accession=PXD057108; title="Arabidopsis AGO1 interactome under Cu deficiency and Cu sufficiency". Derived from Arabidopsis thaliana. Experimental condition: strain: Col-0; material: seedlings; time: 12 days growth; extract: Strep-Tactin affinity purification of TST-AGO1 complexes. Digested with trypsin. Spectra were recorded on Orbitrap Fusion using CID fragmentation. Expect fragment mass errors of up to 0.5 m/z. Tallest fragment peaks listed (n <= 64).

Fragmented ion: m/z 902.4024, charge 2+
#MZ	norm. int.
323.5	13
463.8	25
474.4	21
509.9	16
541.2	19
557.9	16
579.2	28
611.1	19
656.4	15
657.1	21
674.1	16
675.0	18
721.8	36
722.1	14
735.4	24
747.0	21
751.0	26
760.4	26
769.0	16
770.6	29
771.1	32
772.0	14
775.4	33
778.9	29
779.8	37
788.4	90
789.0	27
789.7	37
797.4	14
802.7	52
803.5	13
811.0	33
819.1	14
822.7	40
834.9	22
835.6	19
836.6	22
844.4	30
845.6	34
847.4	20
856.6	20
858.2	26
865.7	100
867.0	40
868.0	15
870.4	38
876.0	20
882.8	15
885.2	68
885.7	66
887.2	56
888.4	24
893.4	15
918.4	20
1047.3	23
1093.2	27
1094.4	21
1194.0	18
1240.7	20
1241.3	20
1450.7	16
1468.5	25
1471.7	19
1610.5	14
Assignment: VFGDQKQDSSTTSSSTE, probability 90%
Modifications: none
Cleavages seen: 5 of 16
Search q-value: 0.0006
Residues whose order the peaks leave open: V1-F2, D4-D8, S9-T11, T12-S14, S15-E17
Peak assignments: 611.1 = y6, 751.0 = y14^2, 779.8 = y15^2, 918.4 = b8, 1468.5 = b14, 1450.7 = b14-18, 775.4 = a7, 893.4 = prec-18^2